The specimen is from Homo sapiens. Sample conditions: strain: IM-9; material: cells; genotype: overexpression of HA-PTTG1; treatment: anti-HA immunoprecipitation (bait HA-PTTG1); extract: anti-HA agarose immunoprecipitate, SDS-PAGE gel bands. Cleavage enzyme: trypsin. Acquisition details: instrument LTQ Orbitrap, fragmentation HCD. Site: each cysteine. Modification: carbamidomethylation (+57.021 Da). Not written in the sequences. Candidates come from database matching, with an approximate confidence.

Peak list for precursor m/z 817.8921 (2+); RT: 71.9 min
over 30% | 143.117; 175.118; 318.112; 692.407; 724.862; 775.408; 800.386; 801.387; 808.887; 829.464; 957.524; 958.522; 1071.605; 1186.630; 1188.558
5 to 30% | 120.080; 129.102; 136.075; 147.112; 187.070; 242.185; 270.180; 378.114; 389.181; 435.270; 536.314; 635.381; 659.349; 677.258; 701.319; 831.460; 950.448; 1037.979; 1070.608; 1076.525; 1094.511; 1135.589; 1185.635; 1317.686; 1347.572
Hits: {"GEMMDLQ[Deamidated]HGSLFLR": 0.60, "GEMMDLQHGSLFLR picked at isotope +1": 0.30, "anything else": 0.10}
Protein: L-lactate dehydrogenase A chain (LDHA, P00338)
Location: 60-73
Precursor neutral mass: 1633.770 Da
Matched peaks for the first candidate: y1 +R 175.12, y3 +FL 435.27, y5 +SL 635.38, y6 +G 692.41, y7 +H 829.46, y8 +Q[Deamidated] 958.52, y9 +L 1071.61, y10 +D 1186.63, y11 +M 1317.69, y12^2+ +M 724.86, b2 +GE 187.07, b3 +M 318.11, b6 +MDL 677.26, b12 1347.57, prec-H2O^2+ 808.89, internal MMD 378.11, imm. F 120.08